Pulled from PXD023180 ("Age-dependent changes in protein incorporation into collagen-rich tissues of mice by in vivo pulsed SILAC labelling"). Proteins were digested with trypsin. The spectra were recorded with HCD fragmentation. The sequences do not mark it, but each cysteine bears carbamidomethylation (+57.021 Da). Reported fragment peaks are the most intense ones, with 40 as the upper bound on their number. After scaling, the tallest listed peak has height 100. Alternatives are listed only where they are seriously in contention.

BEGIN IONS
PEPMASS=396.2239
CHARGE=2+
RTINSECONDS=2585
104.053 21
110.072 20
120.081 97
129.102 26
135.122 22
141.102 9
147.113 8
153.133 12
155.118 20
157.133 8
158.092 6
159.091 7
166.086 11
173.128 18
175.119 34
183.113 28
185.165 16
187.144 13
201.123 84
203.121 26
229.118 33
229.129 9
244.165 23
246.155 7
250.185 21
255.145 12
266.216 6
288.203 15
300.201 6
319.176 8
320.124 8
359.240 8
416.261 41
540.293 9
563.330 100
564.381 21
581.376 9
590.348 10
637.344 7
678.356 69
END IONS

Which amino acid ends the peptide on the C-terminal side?
R, that is, arginine.

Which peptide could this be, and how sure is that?
LDFGLAR (0.95)

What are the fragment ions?
y1 175.119
y2 246.155
y3 359.240
y4 416.261
y5 563.330
y6 678.356
b2 229.118
y1-NH3 158.092
y2-NH3 229.129
a2 201.123
int. DFG 320.124
imm. F 120.081

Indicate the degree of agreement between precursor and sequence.
The deviation from the calculated m/z of 396.2241 is -0.6 ppm.

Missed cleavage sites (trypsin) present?
No site was missed.

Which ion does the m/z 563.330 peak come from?
For m/z 563.330, the assignment is y5: the last 5 residues (FGLAR), charge 1+.

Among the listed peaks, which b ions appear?
b2.